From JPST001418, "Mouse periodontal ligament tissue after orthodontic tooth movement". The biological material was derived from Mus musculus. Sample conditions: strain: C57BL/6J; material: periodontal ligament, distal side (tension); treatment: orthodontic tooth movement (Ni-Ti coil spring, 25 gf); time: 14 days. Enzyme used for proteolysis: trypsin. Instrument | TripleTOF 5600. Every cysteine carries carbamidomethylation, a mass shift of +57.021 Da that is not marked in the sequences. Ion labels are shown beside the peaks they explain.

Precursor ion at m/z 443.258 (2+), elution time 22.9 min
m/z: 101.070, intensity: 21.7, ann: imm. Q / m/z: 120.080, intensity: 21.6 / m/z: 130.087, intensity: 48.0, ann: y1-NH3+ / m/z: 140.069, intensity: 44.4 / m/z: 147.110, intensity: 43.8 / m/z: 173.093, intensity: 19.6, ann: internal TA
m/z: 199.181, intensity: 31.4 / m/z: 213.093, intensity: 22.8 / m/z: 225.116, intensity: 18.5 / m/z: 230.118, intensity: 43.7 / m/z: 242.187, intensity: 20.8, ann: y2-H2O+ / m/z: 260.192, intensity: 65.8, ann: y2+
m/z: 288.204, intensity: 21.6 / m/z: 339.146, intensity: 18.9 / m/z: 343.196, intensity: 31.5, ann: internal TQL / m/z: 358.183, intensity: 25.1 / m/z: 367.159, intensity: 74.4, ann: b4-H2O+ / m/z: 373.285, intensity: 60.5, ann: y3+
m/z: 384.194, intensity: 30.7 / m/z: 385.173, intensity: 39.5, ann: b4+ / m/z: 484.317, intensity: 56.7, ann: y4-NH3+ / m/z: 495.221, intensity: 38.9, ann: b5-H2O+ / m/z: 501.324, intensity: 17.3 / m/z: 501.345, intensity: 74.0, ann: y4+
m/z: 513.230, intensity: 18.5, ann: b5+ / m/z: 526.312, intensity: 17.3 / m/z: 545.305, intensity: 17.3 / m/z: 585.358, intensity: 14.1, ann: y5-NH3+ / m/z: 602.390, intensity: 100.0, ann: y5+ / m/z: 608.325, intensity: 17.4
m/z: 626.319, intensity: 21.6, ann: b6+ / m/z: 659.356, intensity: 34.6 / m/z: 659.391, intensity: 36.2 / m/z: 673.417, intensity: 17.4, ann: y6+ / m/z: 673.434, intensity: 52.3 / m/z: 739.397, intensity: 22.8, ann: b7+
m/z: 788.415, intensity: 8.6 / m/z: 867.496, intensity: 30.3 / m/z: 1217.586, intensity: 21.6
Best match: (-17.03)-QTATQLLK (near certain)
Modified residues: cyclisation to pyroglutamate on the N-terminus | Share of listed intensity explained: 56% | Species: Mus musculus